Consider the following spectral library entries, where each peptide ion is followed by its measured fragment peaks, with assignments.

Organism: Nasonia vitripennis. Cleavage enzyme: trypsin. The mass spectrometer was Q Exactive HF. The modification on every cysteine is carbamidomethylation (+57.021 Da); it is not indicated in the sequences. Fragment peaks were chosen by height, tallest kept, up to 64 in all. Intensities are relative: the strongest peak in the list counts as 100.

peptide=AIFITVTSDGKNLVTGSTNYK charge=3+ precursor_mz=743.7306
Mz 157.133 Int 60 a2
Mz 169.133 Int 9
Mz 173.128 Int 15 int. TV-CO
Mz 175.119 Int 8
Mz 180.102 Int 17
Mz 185.128 Int 44 b2
Mz 197.129 Int 8 int. IT-H2O
Mz 200.139 Int 9 int. NL-CO
Mz 201.123 Int 12 int. TV
Mz 215.138 Int 7 int. IT
Mz 226.118 Int 10
Mz 228.134 Int 20 int. NL
Mz 233.165 Int 32 int. IF-CO
Mz 261.158 Int 18 int. IF
Mz 272.172 Int 13
Mz 287.176 Int 12
Mz 297.192 Int 7
Mz 299.171 Int 8
Mz 310.175 Int 11 y2
Mz 332.196 Int 50 b3
Mz 344.197 Int 10 int. FIT-H2O
Mz 362.209 Int 9 int. FIT
Mz 424.210 Int 10
Mz 445.280 Int 8 b4
Mz 514.301 Int 7
Mz 525.266 Int 8 y4
Mz 594.305 Int 10
Mz 612.298 Int 11 y5
Mz 669.321 Int 35 y6
Mz 699.349 Int 8
Mz 716.355 Int 8
Mz 724.292 Int 18
Mz 770.366 Int 100 y7
Mz 784.372 Int 8
Mz 792.895 Int 33 y15^2+
Mz 815.421 Int 9
Mz 837.369 Int 13
Mz 842.432 Int 18 y16^2+
Mz 869.437 Int 35 y8
Mz 883.945 Int 7 y17-H2O^2+
Mz 884.448 Int 11 y17-NH3^2+
Mz 892.952 Int 56 y17^2+
Mz 912.502 Int 9
Mz 913.532 Int 9
Mz 914.497 Int 7
Mz 916.469 Int 12
Mz 949.498 Int 27 y18^2+
Mz 950.484 Int 18
Mz 962.495 Int 9
Mz 982.529 Int 10
Mz 1001.489 Int 10
Mz 1014.527 Int 7
Mz 1015.538 Int 8
Mz 1023.028 Int 25 y19^2+
Mz 1065.487 Int 18
Mz 1096.561 Int 20 y10
Mz 1164.559 Int 13
Mz 1187.602 Int 20
Mz 1228.583 Int 27
Mz 1247.662 Int 18 b12
Mz 1281.674 Int 10 y12
Mz 1360.745 Int 9 b13
Mz 1483.735 Int 7 y14
Mz 1584.795 Int 9 y15
Confidence: firm, 99%

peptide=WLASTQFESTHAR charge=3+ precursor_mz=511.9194
Mz 110.071 Int 63 immonium H
Mz 120.081 Int 89 immonium F
Mz 129.102 Int 100
Mz 130.064 Int 22
Mz 130.086 Int 19
Mz 132.080 Int 22
Mz 136.075 Int 99
Mz 138.054 Int 13
Mz 141.101 Int 23
Mz 147.112 Int 27
Mz 155.081 Int 8
Mz 157.097 Int 16
Mz 157.133 Int 22
Mz 159.077 Int 9
Mz 159.091 Int 70 immonium W
Mz 170.060 Int 38
Mz 173.127 Int 12
Mz 175.119 Int 45 y1
Mz 185.128 Int 11
Mz 187.088 Int 9
Mz 187.107 Int 34
Mz 198.086 Int 8
Mz 200.140 Int 43
Mz 201.123 Int 32
Mz 215.101 Int 26
Mz 216.132 Int 12
Mz 230.112 Int 21
Mz 234.144 Int 20
Mz 246.155 Int 21 y2
Mz 251.147 Int 12
Mz 255.149 Int 62
Mz 272.175 Int 81 a2
Mz 283.142 Int 17
Mz 300.169 Int 18 b2
Mz 330.686 Int 25
Mz 383.212 Int 14 y3
Mz 476.777 Int 15
Mz 479.232 Int 15 y8-H2O^2+
Mz 479.721 Int 20 y8-NH3^2+
Mz 484.257 Int 12 y4
Mz 502.764 Int 24
Mz 503.260 Int 16
Mz 522.772 Int 8
Mz 533.273 Int 40
Mz 538.757 Int 8 y9^2+
Mz 560.819 Int 14
Mz 563.311 Int 18
Mz 571.293 Int 61 y5
Mz 595.313 Int 19
Mz 599.273 Int 8
Mz 600.382 Int 11
Mz 614.350 Int 21
Mz 617.790 Int 18 y11^2+
Mz 660.365 Int 58
Mz 660.858 Int 40
Mz 684.385 Int 35
Mz 696.332 Int 17
Mz 700.336 Int 57 y6
Mz 716.386 Int 29
Mz 728.431 Int 20
Mz 807.451 Int 30
Mz 847.405 Int 87 y7
Mz 855.509 Int 25
Mz 975.461 Int 21 y8
Confidence: firm, 99%